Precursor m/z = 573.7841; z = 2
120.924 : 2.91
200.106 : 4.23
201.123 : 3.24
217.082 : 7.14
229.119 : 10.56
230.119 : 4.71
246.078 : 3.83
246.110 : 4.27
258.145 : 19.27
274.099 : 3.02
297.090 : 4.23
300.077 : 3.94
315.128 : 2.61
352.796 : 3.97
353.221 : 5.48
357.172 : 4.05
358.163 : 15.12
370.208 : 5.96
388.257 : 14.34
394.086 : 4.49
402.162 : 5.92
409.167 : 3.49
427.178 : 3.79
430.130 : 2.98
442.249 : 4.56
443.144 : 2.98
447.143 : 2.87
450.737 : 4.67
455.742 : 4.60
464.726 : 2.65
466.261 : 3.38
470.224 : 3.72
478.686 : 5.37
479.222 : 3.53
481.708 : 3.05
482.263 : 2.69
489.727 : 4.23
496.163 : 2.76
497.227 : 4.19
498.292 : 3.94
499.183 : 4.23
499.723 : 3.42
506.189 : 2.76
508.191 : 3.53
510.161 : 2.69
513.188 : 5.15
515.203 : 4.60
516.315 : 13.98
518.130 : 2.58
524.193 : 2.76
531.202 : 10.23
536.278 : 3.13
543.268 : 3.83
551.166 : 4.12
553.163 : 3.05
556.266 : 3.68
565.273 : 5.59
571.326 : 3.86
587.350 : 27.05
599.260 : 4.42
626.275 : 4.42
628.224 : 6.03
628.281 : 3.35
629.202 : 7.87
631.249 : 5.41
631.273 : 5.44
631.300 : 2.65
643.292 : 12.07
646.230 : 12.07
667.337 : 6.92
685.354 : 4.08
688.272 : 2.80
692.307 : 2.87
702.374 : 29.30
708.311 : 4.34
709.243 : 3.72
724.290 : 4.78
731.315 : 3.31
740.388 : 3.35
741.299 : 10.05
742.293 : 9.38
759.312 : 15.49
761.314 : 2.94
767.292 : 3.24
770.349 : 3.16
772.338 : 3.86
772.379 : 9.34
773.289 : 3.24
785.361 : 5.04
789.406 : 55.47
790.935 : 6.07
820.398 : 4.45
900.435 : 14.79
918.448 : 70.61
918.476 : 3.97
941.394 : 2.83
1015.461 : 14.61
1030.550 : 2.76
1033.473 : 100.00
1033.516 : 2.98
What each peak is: 388.257 [y3] | 516.315 [y4] | 587.350 [y5] | 702.374 [y6] | 789.406 [y7] | 918.448 [y8] | 1033.473 [y9] | 229.119 [b2] | 358.163 [b3] | 631.249 [b6] | 759.312 [b7] | 258.145 [y2-NH3] | 685.354 [y6-NH3] | 772.379 [y7-NH3] | 900.435 [y8-H2O] | 1015.461 [y9-H2O] | 427.178 [b4-H2O] | 741.299 [b7-H2O] | 742.293 [b7-NH3] | 201.123 [a2] | 731.315 [a7] | 565.273 [p-NH3 2+] | 217.082 [int(ES)] | 315.128 [int(DAQ)] | 370.208 [int(QIQ)] | 402.162 [int(SDAQ)]
Candidate: IDESDAQIQK 99%
PTMs: none
Calculated mass: 1145.5564 Da
Precursor mass error: -2.4 ppm
Share of listed intensity explained: 61%
Neutral mass: 1145.554 Da
Order not fixed by the main ion series: I8-K10

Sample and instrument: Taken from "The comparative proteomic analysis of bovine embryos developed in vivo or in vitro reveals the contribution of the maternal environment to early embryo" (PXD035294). Taxon: Bos taurus. Conditions of this sample: material: pool of 4 embryos; time: 8-12 cell stage. Digested with trypsin. What were the spectra measured on? timsTOF.